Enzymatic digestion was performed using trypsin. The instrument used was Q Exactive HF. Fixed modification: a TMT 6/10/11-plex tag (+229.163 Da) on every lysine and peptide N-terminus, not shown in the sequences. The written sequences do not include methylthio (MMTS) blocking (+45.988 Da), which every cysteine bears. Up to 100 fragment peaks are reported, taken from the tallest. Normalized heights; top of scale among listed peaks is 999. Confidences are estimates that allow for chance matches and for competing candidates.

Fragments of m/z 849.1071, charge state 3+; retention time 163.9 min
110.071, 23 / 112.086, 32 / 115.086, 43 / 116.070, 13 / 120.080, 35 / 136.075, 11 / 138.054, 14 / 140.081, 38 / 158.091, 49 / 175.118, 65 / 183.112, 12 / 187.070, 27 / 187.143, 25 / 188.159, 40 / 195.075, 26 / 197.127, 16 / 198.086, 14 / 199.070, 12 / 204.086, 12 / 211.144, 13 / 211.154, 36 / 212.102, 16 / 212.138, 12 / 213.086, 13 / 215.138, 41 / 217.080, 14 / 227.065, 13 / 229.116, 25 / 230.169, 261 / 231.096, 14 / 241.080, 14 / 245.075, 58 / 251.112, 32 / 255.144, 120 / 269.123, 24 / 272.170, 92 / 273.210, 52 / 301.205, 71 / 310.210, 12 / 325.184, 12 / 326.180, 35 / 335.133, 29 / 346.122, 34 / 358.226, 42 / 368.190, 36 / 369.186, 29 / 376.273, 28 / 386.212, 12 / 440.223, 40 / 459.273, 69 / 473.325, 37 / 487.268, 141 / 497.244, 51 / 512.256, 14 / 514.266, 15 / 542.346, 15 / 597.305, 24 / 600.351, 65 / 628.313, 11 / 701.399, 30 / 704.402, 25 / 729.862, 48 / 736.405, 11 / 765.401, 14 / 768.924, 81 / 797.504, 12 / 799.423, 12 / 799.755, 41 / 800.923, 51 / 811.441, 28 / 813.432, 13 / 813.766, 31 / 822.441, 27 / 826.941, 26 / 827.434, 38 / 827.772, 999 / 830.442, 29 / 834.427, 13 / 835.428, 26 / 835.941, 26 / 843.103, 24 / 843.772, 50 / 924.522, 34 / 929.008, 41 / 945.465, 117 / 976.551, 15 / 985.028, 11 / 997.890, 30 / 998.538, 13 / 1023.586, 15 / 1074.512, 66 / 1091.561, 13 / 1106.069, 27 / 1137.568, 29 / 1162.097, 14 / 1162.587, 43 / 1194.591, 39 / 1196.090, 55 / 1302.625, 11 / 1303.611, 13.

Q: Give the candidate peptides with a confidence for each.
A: AGELTEDEVERVITIM[+15.9949]QNPR
Confidence: near certain

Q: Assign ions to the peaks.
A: precursor-CH4SO^3+ at 827.772 | tag ion at 230.169 | b3 at 487.268 | y2-NH3 at 255.144 | b7 at 945.465 | y2 at 272.170 | y13-CH4SO^2+ at 768.924 | b1 at 301.205 | a3 at 459.273 | b8 at 1074.512 | y1 at 175.118 | b4 at 600.351 | a1 at 273.210 | y4-NH3 at 497.244 | y13^2+ at 800.923 | y1-NH3 at 158.091 | b11^2+ at 729.862 | b2 at 358.226 | y8-CH4SO at 924.522 | int(TED) at 346.122 | imm. R-NH3 at 112.086 | b5 at 701.399 | b18^2+ at 1137.568 | y3-NH3 at 369.186 | b6 at 830.442 | y7-CH4SO at 811.441 | b13-H2O^2+ at 826.941 | b13^2+ at 835.941 | y12-CH4SO^2+ at 704.402 | y5-CH4SO at 597.305 | precursor-H2O^3+ at 843.103 | y9-CH4SO at 1023.586 | y4 at 514.266 | y3 at 386.212 | y12^2+ at 736.405 | b10 at 1302.625

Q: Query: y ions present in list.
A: y1, y2, y3, y4, y12 and y13.

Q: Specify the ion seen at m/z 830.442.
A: m/z 830.442 is due to b6, that is, the first 6 residues (AGELTE), charge 1+.

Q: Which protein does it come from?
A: Small ribosomal subunit protein uS13 (Rps18, P62270, Mus musculus), residues 56 to 75 (not unique: other genes encoding it, 5).